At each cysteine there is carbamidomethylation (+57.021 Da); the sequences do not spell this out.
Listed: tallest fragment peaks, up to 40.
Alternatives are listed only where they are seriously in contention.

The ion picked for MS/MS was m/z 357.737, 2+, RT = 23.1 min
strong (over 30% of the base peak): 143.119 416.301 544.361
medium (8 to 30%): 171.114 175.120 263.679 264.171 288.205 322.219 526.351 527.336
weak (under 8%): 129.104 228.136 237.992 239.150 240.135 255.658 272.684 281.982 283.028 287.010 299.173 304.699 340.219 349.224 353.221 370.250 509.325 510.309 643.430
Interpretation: AVQKLR
Reliability: 99%
Runners-up: n/a
Mods: none
Chemical formula: C31H59N11O8
Calculated mass: 713.4548 Da
Protein match: Endoplasmic reticulum chaperone BiP (HSPA5, P11021)
Position in protein: 284-289
Species: Homo sapiens
Precursor neutral mass: 713.459 Da
Residues the ladder does not order: none
Peak identities:
| m/z | ion |
|---|---|
| 544.36 | y4 |
| 143.12 | a2 |
| 416.30 | y3 |
| 264.17 | y4-NH3(2+) |
| 171.11 | b2 |
| 527.34 | y4-NH3 |
| 322.22 | y5(2+) |
| 175.12 | y1 |
| 288.21 | y2 |
| 526.35 | y4-H2O |
| 272.68 | y4(2+) |
| 643.43 | y5 |
| 349.22 | precursor-NH3(2+) |
| 299.17 | b3 |
| 228.14 | internal-VQ |
| 370.25 | internal-QKL |

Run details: Sample organism: Homo sapiens. Enzymatic digestion was performed using trypsin. Precursor fragmentation: HCD.